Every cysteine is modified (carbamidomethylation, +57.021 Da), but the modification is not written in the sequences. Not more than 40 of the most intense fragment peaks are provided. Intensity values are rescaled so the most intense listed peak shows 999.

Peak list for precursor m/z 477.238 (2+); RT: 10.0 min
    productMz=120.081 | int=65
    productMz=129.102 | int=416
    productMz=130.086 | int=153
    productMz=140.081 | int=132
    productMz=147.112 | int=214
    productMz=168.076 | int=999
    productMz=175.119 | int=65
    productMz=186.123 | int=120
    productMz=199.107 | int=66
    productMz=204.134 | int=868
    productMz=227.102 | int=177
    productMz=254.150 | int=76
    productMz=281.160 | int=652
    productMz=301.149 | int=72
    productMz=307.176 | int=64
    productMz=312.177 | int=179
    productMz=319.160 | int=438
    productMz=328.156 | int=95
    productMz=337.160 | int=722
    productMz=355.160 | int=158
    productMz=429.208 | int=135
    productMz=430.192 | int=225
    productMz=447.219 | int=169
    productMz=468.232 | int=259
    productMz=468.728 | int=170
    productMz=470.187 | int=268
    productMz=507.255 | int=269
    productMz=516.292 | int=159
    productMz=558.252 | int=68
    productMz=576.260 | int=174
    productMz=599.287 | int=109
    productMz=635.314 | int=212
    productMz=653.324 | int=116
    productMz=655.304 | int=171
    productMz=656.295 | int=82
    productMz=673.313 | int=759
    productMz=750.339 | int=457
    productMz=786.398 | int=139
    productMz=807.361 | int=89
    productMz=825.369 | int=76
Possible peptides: {"QGLPEQN(-nh3)GK": "85%"}
PTMs: ammonia loss on N7 | Elemental formula: C40H64N12O15 | Calculated mass: 952.4614 Da | Intensity explained: 60% | Backbone bonds with an ion: 6 of 8 | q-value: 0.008 | Measured neutral mass: 952.461 Da | Order not fixed by the main ion series: Q1-L3
Fragment matches: 147.112 -> y1 | 204.134 -> y2 | 301.149 -> y3 | 429.208 -> y4 | 558.252 -> y5 | 655.304 -> y6 | 328.156 -> y6 2+ | 653.324 -> b6 | 750.339 -> b7 | 807.361 -> b8 | 129.102 -> y1-H2O | 130.086 -> y1-NH3 | 186.123 -> y2-H2O | 168.076 -> b2-H2O | 281.160 -> b3-H2O | 507.255 -> b5-H2O | 635.314 -> b6-H2O | 468.232 -> p-H2O 2+ | 468.728 -> p-NH3 2+ | 199.107 -> int(PE-CO) | 227.102 -> int(PE) | 355.160 -> int(PEQ)

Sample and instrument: Taxonomy: Arabidopsis thaliana. Digested with trypsin. Acquisition details: instrument Q Exactive, fragmentation HCD.